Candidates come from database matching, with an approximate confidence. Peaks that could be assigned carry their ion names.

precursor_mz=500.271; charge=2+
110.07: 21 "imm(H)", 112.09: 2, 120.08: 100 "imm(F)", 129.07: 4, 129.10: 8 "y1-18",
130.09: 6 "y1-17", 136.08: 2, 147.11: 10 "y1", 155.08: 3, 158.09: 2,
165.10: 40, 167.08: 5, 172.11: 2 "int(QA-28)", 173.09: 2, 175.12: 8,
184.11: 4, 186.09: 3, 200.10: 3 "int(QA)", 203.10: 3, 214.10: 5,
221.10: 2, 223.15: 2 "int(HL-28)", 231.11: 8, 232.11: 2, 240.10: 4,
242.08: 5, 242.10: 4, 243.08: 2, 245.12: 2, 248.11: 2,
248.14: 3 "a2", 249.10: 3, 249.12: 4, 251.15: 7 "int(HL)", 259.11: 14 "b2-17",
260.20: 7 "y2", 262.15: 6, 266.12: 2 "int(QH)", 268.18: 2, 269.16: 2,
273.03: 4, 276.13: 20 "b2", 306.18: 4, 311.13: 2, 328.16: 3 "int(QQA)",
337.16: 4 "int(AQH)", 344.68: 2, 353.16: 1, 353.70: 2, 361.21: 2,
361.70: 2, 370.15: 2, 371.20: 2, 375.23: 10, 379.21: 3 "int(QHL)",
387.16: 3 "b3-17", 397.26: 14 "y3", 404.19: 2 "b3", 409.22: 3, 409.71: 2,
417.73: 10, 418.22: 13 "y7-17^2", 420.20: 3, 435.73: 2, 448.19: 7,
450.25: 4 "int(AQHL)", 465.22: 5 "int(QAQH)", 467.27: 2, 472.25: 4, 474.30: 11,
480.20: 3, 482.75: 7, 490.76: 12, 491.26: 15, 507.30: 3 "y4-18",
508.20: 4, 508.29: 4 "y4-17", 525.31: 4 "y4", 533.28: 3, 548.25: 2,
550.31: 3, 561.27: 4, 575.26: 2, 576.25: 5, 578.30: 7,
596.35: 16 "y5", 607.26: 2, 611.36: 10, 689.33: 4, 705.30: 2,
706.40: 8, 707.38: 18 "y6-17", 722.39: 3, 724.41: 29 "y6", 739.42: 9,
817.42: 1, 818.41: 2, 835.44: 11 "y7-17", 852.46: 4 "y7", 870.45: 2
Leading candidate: FQQAQHLK
Match probability: 99%
Theoretical neutral mass: 998.5298 Da | Bond coverage: 7 of 7 | Specificity: one end was not made by the enzyme | Residues whose order the peaks leave open: none

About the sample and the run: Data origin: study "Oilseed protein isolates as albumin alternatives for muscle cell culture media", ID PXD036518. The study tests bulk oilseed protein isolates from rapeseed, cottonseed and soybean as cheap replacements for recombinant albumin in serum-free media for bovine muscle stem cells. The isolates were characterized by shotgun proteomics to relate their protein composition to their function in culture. Alkaline extraction (pH 12.5), acid precipitation (pH 4.5), resolubilization at pH 7.2, 3 kDa ultrafiltration; DTT/IAA, S-trap trypsin digestion; nanoLC C18 100-min gradient, Orbitrap Exploris 480 DDA. The sample: organism: Brassica napus; material: rapeseed protein isolate; extract: alkaline extraction, acid precipitation, soluble at pH 7.2, ultrafiltration 3 kDa. Protease for the digest: trypsin. MS2 spectra: HCD, acquired on Orbitrap Exploris 480.